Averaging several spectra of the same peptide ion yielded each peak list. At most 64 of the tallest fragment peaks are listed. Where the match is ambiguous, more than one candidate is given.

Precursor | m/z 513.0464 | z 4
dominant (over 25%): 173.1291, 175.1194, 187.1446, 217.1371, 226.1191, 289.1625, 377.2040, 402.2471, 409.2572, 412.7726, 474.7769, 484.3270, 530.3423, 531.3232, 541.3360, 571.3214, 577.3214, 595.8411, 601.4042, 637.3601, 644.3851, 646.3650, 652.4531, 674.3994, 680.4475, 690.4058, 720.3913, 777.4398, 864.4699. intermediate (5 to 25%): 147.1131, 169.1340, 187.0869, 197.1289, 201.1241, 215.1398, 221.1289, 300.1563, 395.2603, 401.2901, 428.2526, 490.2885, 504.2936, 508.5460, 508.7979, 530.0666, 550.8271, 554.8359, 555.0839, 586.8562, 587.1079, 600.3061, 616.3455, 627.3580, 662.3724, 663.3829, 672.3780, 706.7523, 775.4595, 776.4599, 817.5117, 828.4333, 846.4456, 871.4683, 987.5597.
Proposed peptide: TIRIPVHMIETIN[Deamidated]KLNR
Posterior probability: 99%
Theoretical neutral mass: 2048.1565 Da
Intensity explained: 40%
Backbone bonds with an ion: 12 of 16
Species: Escherichia coli
Order taken from the database: T1-I2, R3-I4, P5-V6, I12-N13
Peaks accounted for:
  680.4475 b_6
  409.2572 b_7++
  402.2471 y_3
  474.7769 b_8++
  595.8411 b_10++
  637.3601 b_11-H2O++
  175.1194 y_1
  187.1446 a_2
  652.4531 a_6
  530.3423 y_4
  646.3650 b_11++
  289.1625 y_2
  531.3232 b_9++
  484.3270 b_4
  197.1289 b_2-H2O
  508.7979 p-H2O++++ isotope
  817.5117 b_7
  215.1398 b_2
  508.5460 p-H2O++++

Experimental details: Organism(s): Escherichia coli. Fragmentation mode: HCD.